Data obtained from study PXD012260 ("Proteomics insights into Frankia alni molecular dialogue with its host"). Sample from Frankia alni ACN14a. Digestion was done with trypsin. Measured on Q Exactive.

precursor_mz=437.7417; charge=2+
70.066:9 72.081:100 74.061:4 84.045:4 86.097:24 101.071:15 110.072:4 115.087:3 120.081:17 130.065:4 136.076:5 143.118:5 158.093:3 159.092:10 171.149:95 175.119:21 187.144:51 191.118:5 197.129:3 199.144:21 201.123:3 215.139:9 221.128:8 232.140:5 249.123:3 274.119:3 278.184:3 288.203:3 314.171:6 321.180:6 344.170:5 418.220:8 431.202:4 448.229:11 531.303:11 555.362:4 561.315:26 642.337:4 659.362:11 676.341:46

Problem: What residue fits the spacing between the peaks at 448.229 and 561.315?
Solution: That is a gap of 113.086, so it matches leucine or isoleucine (L/I) (residue mass 113.084).

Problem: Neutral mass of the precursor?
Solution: With 1.00728 as the proton mass, (m/z − 1.00728) × 2 = 873.469 Da.

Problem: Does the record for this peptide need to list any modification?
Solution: No, there is none to report.

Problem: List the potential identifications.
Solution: VVDLSWR (confidence 99%)

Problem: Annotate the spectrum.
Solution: 175.12 -> y1 +R | 448.23 -> y3 +SW | 561.32 -> y4 +L | 676.34 -> y5 +D | 199.14 -> b2 +VV | 314.17 -> b3 +D | 158.09 -> y1-NH3 | 344.17 -> y2-NH3 | 431.20 -> y3-NH3 | 171.15 -> a2 | 201.12 -> LS internal | 274.12 -> SW internal | 72.08 -> imm. V | 86.10 -> imm. L/I | 159.09 -> imm. W

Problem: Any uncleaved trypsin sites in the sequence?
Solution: The peptide contains none.

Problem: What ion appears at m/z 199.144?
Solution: m/z 199.144 is assigned as b2, that is, the first 2 residues (VV), charge 1+.

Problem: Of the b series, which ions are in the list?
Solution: b2 and b3.